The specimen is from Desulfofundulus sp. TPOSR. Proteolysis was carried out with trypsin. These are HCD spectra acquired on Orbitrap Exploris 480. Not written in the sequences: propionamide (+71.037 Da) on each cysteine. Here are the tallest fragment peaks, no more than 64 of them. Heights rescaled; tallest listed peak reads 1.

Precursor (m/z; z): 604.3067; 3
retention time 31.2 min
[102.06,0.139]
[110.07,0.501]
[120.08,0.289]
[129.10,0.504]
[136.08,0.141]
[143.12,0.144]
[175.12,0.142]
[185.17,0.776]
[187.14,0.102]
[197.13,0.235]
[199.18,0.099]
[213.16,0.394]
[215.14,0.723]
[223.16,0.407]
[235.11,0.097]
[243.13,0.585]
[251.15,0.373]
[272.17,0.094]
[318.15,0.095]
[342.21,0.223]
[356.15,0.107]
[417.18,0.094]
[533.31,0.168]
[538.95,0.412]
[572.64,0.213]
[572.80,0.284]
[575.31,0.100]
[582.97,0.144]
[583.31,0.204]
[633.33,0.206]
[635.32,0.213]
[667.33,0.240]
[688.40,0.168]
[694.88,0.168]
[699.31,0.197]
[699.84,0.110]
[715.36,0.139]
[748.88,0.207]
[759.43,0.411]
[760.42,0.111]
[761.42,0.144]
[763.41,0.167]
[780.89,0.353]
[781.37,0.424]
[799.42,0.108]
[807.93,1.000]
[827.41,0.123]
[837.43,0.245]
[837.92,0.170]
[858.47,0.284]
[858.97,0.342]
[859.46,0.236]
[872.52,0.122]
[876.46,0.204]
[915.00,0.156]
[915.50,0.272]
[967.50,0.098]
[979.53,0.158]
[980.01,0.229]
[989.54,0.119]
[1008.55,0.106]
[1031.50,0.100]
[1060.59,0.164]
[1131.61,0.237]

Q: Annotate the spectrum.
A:
175.12,y1 +R
699.31,y5
827.41,y6 +K
1031.50,y8 +GF
572.80,y9^2 +L
715.36,y12^2 +GID
780.89,y13^2 +M
251.15,b2 +HL
667.33,b6
837.43,b8 +LG
635.32,y5-CH4SO
763.41,y6-CH4SO
967.50,y8-CH4SO
748.88,y13-CH4SO^2
223.16,a2
582.97,prec-CH4SO^3
417.18,int MGID
102.06,Imm-E
110.07,Imm-H
120.08,Imm-F
583.31,prec-CH4SO^3 isotope

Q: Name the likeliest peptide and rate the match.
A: HLMGIDLGFKTEM(ox)FR [secure]
Looks chimeric with: VLEIELTPEEKAALDKSANSVR, 4+, precursor 603.84. Ions: b2 213.16, b3 342.21, y6 633.33, y8 876.46, y9 989.54, y11 1131.61